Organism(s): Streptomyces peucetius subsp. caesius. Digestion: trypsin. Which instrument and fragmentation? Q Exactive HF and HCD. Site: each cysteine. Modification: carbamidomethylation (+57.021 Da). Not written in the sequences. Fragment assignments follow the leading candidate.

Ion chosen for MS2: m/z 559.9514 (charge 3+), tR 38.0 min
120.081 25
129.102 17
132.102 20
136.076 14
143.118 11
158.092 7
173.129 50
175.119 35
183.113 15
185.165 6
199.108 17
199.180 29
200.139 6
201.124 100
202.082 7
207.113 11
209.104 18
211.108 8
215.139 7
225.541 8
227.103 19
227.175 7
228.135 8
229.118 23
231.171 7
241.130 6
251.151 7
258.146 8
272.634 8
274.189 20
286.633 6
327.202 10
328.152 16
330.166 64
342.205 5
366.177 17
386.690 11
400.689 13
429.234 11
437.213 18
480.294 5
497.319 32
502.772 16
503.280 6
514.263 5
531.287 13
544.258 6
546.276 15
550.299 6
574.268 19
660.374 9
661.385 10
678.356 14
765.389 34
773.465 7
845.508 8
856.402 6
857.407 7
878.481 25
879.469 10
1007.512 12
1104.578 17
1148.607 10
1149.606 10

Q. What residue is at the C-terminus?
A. Arginine (R).

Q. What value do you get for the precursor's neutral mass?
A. 1676.832 Da, i.e. (m/z − 1.00728) × 3.

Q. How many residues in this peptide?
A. A total of 14 residues.

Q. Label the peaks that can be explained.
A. 120.081 imm(F); 158.092 y1-NH3; 175.119 y1; 199.108 internal PE-CO; 201.124 a2; 209.104 internal HA; 211.108 b2-H2O; 227.103 internal PE; 229.118 b2; 251.151 internal LH; 274.189 y2; 330.166 internal ELS; 366.177 b3; 400.689 b7^2; 437.213 b4; 514.263 y4-NH3; 531.287 y4; 546.276 a5; 574.268 b5; 678.356 y5; 765.389 y6; 878.481 y7; 1007.512 y8; 1104.578 y9

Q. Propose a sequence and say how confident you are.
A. DLHAHPELSFQEVR, near certain, 99%

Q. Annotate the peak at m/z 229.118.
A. The identity of the m/z 229.118 peak is b2: the first 2 residues (DL), charge 1+.

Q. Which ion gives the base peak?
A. The ion observed at m/z 201.124 is a2. It represents the first 2 residues (DL), charge 1+, minus CO.

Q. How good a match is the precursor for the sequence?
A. The expected m/z is 559.9496, making the error +3.2 ppm.

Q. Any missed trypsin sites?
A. It has none.